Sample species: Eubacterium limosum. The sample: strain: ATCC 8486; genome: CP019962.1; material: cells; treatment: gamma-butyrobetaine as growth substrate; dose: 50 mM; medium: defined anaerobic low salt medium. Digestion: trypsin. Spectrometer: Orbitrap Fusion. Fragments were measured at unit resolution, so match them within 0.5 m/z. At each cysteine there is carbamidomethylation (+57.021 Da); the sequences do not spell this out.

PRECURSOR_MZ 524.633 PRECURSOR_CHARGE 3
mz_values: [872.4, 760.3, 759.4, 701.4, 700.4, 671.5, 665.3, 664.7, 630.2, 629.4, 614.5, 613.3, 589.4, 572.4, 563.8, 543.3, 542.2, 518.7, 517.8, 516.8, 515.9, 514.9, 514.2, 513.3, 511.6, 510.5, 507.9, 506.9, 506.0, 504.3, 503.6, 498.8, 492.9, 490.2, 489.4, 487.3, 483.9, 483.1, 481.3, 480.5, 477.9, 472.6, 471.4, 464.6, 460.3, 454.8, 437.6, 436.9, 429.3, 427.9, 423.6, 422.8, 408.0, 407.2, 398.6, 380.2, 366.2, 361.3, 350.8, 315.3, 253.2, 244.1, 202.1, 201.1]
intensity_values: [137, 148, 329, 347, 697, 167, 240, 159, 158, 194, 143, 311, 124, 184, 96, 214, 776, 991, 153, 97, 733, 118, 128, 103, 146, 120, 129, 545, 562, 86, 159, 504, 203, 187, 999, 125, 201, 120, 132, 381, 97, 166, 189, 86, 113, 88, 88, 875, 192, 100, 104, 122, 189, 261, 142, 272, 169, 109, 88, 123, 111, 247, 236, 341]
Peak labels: y_2 +PK at 244.1, y_4 +NA at 429.3, y_5 +I at 542.2, y_6 +A at 613.3, y_7 +S at 700.4, y_7^2 at 350.8, y_8^2 +L at 407.2, b_7 at 759.4, b_7^2 at 380.2, b_8 +L at 872.4, b_8^2 at 436.9, b_9^2 +S at 480.5, b_10^2 +A at 515.9, b_11^2 +I at 572.4, b_12^2 +N at 629.4, b_13^2 +A at 665.3, b_8-18^2 at 427.9, precursor-18^3 at 518.7, y_5 iso1 at 543.3, y_6 iso1 at 614.5, y_7 iso1 at 701.4, b_7 iso1 at 760.3
Leading candidate: TKEMVGILSAINAPK
Reliability: near certain
Could also be: none in contention
Calculated monoisotopic mass: 1570.8753 Da | Intensity explained: 50% | Bond coverage: 7 of 14 | From protein: Large ribosomal subunit protein uL4 (rplD, A0AAC9W202) | Organism: Eubacterium limosum | Precursor neutral mass: 1570.877 Da